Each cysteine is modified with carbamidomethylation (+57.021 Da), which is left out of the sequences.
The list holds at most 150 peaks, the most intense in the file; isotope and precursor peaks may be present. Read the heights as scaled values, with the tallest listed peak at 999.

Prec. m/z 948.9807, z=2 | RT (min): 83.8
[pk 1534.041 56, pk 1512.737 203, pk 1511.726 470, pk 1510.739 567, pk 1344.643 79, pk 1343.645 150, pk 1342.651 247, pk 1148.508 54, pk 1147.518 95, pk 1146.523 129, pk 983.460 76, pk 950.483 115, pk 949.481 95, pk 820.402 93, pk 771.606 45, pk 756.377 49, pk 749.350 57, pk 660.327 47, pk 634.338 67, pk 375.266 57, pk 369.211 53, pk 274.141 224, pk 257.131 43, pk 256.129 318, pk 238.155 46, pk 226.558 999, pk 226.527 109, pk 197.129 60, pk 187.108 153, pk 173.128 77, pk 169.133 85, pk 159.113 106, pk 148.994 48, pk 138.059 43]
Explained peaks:
m/z 634.34: y5
m/z 820.40: y7 +AD
m/z 983.46: y8 +Y
m/z 1146.52: y9 +Y
m/z 1342.65: y11 +PV
m/z 1510.74: y13 +PA
m/z 187.11: b2 +SV
m/z 274.14: b3 +S
m/z 256.13: b3-H2O
m/z 369.21: b4-H2O
m/z 159.11: a2
m/z 169.13: PV-CO internal
m/z 197.13: PV internal
m/z 257.13: b3-H2O 13C
m/z 1147.52: y9 13C
m/z 1343.65: y11 13C
m/z 1344.64: y11 13C2
Best hit: SVSIPAPVYYADIVCSR
Conf.: secure
Mods: only the fixed ones
Explained intensity: 50%
From protein: Argonaute-like protein (FOMPIDRAFT_1058570, S8FRA0)
Position in protein: 846-862
Measured neutral mass: 1895.947 Da
Residues the ladder does not order: S1-V2, P5-A6, P7-V8, A11-D12, I13-R17

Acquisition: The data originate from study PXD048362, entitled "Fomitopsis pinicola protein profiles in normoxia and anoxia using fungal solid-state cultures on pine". Sample origin: Fomitopsis pinicola. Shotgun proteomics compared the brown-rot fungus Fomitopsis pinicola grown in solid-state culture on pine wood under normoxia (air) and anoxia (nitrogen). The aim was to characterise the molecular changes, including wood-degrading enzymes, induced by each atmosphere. Peptides were generated by digestion with trypsin. Measured on Orbitrap Exploris 480.